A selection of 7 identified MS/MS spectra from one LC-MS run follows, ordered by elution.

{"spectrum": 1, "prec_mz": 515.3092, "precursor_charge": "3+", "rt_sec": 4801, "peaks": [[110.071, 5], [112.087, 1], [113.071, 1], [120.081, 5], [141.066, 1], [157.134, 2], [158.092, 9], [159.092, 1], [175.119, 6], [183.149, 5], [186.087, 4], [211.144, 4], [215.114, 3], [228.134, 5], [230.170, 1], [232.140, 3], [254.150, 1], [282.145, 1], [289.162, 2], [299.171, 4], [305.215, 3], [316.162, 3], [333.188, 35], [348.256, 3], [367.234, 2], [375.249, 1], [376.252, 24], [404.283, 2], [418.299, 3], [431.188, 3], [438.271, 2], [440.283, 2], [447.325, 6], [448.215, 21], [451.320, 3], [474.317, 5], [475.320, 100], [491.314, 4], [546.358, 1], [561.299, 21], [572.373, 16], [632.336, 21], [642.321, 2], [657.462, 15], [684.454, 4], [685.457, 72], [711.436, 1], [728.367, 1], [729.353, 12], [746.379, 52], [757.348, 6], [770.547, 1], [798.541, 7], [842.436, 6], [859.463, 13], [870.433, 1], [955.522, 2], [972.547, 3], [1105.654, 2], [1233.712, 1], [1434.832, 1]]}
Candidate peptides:
- [TMTpro]-AVPLINAIDTGR: near certain
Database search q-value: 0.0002
Explained peaks:
mz,ion
175.119,y1
232.140,y2
333.188,y3
448.215,y4
561.299,y5
632.336,y6
746.379,y7
859.463,y8
972.547,y9
376.252,b1
475.320,b2
572.373,b3
685.457,b4
798.541,b5
158.092,y1-NH3
215.114,y2-NH3
316.162,y3-NH3
431.188,y4-NH3
728.367,y7-H2O
729.353,y7-NH3
842.436,y8-NH3
955.522,y9-NH3
348.256,a1
447.325,a2
657.462,a4
770.547,a5
183.149,int PL-CO
186.087,int NA
211.144,int PL
228.134,int IN
299.171,int INA
438.271,int PLIN
112.087,immonium R-NH3
305.215,tag ion

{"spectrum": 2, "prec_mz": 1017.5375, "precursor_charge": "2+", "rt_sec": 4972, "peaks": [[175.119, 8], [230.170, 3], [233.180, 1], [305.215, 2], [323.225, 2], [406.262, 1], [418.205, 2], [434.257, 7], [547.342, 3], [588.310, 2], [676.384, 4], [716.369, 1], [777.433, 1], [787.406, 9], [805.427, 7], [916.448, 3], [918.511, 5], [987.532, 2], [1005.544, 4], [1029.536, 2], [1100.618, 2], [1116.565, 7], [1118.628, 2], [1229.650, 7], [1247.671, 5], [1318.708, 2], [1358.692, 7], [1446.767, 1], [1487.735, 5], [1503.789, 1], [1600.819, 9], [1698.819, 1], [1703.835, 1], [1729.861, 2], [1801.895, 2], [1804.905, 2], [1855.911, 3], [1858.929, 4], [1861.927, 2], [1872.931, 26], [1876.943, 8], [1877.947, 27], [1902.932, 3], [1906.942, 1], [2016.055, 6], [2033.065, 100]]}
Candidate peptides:
- [TMTpro]-ELEELSLEAQGIGADR: near certain
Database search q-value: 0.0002
Explained peaks:
mz,ion
175.119,y1
418.205,y4
588.310,y6
716.369,y7
787.406,y8
916.448,y9
1029.536,y10
1116.565,y11
1229.650,y12
1358.692,y13
1487.735,y14
1600.819,y15
434.257,b1
547.342,b2
676.384,b3
805.427,b4
918.511,b5
1005.544,b6
1118.628,b7
1247.671,b8
1318.708,b9
1446.767,b10
1503.789,b11
987.532,b6-H2O
1100.618,b7-H2O
406.262,a1
777.433,a4
305.215,tag ion

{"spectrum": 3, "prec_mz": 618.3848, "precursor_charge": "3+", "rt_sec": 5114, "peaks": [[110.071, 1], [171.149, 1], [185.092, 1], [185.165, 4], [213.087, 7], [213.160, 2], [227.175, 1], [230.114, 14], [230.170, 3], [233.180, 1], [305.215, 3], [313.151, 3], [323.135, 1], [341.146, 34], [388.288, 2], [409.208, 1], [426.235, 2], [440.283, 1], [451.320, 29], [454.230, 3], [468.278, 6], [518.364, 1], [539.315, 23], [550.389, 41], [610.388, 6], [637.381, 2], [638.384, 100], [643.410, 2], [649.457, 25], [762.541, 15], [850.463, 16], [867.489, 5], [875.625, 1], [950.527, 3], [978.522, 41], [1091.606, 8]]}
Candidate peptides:
- [TMTpro]-YAVPDQILVVK[TMTpro]: near certain
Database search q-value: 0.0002
Explained peaks:
mz,ion
451.320,y1
550.389,y2
649.457,y3
762.541,y4
875.625,y5
468.278,b1
539.315,b2
638.384,b3
850.463,b5
978.522,b6
1091.606,b7
440.283,a1
610.388,a3
950.527,a6
185.092,int PD-CO
185.165,int LV-CO
213.087,int PD
213.160,int LV
227.175,int IL
341.146,int PDQ
454.230,int PDQI
305.215,tag ion

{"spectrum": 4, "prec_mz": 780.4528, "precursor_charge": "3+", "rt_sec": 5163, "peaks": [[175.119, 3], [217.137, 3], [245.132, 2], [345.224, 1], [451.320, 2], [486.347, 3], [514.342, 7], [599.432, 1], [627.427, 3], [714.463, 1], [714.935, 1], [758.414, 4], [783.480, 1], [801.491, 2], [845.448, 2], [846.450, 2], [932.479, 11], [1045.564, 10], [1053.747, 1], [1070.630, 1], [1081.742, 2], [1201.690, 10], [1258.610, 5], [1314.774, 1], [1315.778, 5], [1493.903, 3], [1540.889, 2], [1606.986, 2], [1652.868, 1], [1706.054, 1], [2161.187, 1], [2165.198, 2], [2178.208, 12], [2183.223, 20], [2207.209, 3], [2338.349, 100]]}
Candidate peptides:
- [TMTpro]-ILRPALLPGEEIVC[Carbamidomethyl]EGLR: very likely
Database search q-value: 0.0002
Explained peaks:
mz,ion
175.119,y1
345.224,y3
846.450,y7
1258.610,y11
1652.868,y15
1081.742,b7
1493.903,b11
1606.986,b12
1706.054,b13
1053.747,a7

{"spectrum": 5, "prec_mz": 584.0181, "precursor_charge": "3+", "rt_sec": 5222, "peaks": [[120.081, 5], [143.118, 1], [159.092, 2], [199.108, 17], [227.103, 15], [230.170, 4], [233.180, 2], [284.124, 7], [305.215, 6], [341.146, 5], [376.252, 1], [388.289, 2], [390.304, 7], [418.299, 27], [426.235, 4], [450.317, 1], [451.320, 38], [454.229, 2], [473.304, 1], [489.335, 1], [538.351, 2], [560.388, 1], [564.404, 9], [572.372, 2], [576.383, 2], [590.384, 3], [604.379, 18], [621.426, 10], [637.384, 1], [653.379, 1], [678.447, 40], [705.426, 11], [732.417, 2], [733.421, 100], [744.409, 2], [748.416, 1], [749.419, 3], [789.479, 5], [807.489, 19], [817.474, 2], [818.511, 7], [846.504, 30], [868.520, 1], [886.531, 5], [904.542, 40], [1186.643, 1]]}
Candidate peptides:
- [TMTpro]-IWEIPEGGLK[TMTpro]: near certain
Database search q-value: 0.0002
Explained peaks:
mz,ion
451.320,y1
564.404,y2
621.426,y3
678.447,y4
807.489,y5
904.542,y6
418.299,b1
604.379,b2
733.421,b3
846.504,b4
1186.643,b8
789.479,y5-H2O
886.531,y6-H2O
390.304,a1
576.383,a2
705.426,a3
818.511,a4
199.108,int PE-CO
227.103,int PE
284.124,int PEG
341.146,int PEGG
454.229,int PEGGL
159.092,immonium W
305.215,tag ion

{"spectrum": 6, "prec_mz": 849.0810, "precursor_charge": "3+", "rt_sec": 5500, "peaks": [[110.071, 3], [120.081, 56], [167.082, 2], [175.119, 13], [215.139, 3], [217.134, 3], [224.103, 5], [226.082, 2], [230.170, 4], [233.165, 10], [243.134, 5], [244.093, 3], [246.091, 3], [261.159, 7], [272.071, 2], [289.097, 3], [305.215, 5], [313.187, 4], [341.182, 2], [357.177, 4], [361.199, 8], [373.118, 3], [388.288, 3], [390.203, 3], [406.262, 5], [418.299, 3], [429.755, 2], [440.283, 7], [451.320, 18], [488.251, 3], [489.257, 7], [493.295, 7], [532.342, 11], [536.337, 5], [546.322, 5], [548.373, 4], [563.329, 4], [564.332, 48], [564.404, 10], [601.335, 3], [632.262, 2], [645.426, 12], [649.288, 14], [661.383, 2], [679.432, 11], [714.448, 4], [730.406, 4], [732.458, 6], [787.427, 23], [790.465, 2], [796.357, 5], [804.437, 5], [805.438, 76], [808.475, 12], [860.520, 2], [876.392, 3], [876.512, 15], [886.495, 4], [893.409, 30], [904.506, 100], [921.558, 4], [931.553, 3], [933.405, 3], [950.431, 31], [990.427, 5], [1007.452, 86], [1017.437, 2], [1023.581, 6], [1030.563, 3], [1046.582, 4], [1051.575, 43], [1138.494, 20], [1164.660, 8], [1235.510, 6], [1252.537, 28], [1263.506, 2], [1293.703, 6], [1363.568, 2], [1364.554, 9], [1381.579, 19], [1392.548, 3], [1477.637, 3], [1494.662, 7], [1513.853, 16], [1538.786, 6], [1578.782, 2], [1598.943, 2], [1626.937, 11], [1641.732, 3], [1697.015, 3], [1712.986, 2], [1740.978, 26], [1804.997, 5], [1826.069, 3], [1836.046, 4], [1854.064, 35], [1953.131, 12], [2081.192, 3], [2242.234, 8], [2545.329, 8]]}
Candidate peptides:
- [TMTpro]-TSAPSGVFLENMGGPFC[Carbamidomethyl]QWR: near certain
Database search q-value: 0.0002
Explained peaks:
mz,ion
175.119,y1
361.199,y2
489.257,y3
649.288,y4
796.357,y5
893.409,y6
950.431,y7
1007.452,y8
1138.494,y9
1252.537,y10
1381.579,y11
1494.662,y12
1641.732,y13
406.262,b1
493.295,b2
564.332,b3
661.383,b4
805.438,b6
904.506,b7
1051.575,b8
1164.660,b9
1293.703,b10
1538.786,b12
632.262,y4-NH3
933.405,y7-NH3
990.427,y8-NH3
1235.510,y10-NH3
1363.568,y11-H2O
1364.554,y11-NH3
1477.637,y12-NH3
546.322,b3-H2O
730.406,b5-H2O
787.427,b6-H2O
886.495,b7-H2O
1578.782,b13-NH3
536.337,a3
876.512,a7
1023.581,a8
215.139,int LE-CO
226.082,int EN-H2O
233.165,int FL-CO
243.134,int LE
244.093,int EN
246.091,int NM
261.159,int FL
289.097,int C[Carbamidomethyl]Q
341.182,int PSGV
357.177,int LEN
390.203,int FLE
488.251,int PSGVF
601.335,int PSGVFL
120.081,immonium F
305.215,tag ion

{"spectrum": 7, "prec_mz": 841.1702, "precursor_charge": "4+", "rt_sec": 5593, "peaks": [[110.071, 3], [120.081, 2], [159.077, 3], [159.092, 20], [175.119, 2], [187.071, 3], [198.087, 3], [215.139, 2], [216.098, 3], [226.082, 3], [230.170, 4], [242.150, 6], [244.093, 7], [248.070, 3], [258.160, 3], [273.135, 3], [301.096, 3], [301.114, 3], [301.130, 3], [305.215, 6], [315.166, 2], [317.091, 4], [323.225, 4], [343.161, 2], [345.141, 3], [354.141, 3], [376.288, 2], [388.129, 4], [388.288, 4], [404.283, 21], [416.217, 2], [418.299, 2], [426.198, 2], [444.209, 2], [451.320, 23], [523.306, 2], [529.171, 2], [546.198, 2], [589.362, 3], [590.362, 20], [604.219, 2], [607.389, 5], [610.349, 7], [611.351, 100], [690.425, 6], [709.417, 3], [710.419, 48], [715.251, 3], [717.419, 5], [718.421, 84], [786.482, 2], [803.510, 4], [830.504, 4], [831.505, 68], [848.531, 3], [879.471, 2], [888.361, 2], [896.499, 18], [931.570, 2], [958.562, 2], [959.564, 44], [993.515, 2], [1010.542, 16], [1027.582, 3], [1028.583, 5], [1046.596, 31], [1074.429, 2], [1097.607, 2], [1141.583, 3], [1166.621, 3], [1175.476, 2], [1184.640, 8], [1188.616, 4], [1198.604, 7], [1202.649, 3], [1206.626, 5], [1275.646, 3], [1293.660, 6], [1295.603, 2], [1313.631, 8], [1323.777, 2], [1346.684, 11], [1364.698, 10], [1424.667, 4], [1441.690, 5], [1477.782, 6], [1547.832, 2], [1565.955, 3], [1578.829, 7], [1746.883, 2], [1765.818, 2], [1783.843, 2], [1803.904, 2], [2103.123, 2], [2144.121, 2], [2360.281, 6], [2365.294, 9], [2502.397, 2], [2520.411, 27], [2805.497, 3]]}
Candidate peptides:
- [TMTpro]-VWQIQSC[Carbamidomethyl]SALTGEGVQDGMNWVC[Carbamidomethyl]K[TMTpro]: near certain
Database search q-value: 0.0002
Explained peaks:
mz,ion
451.320,y1
611.351,y2
710.419,y3
896.499,y4
1010.542,y5
1141.583,y6
1198.604,y7
1313.631,y8
1441.690,y9
1783.843,y13
404.283,b1
590.362,b2
718.421,b3
831.505,b4
959.564,b5
1046.596,b6
1206.626,b7
1293.660,b8
1364.698,b9
1477.782,b10
1578.829,b11
879.471,y4-NH3
993.515,y5-NH3
1424.667,y9-NH3
1765.818,y13-H2O
1028.583,b6-H2O
1188.616,b7-H2O
1275.646,b8-H2O
1346.684,b9-H2O
1746.883,b13-H2O
1803.904,b14-H2O
376.288,a1
690.425,a3
803.510,a4
931.570,a5
159.077,int SA
187.071,int GE
198.087,int QS-H2O
215.139,int LT
216.098,int QS
242.150,int QI
244.093,int QD
248.070,int SC[Carbamidomethyl]
273.135,int NW-CO
301.114,int QDG
301.130,int NW
343.161,int VQD
345.141,int TGEG
159.092,immonium W
305.215,tag ion

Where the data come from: The sample under study is from Rattus norvegicus. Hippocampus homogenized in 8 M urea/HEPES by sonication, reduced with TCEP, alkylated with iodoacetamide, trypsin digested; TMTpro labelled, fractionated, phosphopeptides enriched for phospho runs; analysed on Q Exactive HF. Sample conditions: material: hippocampus; time: young adult (8 weeks old at start); tmt mix: ethanol gavage and water gavage rats; fraction: 10. Proteolytic enzyme: trypsin. Spectra from Q Exactive HF.